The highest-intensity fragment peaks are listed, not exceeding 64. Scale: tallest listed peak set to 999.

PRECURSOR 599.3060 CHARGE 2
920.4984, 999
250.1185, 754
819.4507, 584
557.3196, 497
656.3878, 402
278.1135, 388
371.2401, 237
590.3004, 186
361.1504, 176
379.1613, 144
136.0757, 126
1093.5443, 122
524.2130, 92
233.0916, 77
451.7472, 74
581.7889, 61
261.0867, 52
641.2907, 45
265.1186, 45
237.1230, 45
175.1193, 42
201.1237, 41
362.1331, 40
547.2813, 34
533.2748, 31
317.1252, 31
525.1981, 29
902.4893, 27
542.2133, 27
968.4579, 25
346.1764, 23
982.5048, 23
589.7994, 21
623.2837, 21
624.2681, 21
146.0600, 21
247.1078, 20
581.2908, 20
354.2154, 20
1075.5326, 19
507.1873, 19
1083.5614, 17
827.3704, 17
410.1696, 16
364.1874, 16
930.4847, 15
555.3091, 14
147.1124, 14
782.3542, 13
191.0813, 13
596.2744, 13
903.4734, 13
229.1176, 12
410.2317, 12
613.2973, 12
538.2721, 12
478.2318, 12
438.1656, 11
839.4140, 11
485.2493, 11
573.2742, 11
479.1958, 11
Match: NYTYVWPVR
Confidence in the match: high, 99%
Mods: none
Precursor error: -0.3 ppm
Intensity explained: 88%
Bond coverage: 7 of 8
Measured neutral mass: 1196.597 Da
Residues the ladder does not order: P7-V8
Explained peaks: 920.50 -> y7, 250.12 -> a2, 819.45 -> y6, 557.32 -> y4, 656.39 -> y5, 278.11 -> b2, 371.24 -> y3, 590.30 -> precursor-H2O(2+), 361.15 -> b3-H2O, 379.16 -> b3, 136.08 -> imm. Y, 524.21 -> b4-H2O, 451.75 -> y7-H2O(2+), 261.09 -> b2-NH3, 641.29 -> b5, 265.12 -> internal YT, 237.12 -> internal YT-CO, 175.12 -> y1, 362.13 -> b3-NH3, 533.27 -> y8-H2O(2+), 525.20 -> b4-NH3, 902.49 -> y7-H2O, 346.18 -> internal TYV-H2O, 623.28 -> b5-H2O, 624.27 -> b5-NH3, 247.11 -> internal YT-H2O, 354.22 -> y3-NH3, 1083.56 -> y8, 827.37 -> b6, 364.19 -> internal TYV, 903.47 -> y7-NH3, 410.23 -> y6(2+), 613.30 -> a5

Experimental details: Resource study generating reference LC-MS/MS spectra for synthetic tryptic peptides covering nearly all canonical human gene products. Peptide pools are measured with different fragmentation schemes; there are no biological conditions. Recorded for this sample: run type: standard. Dissociation method: HCD. Sample: chemically synthesised peptides.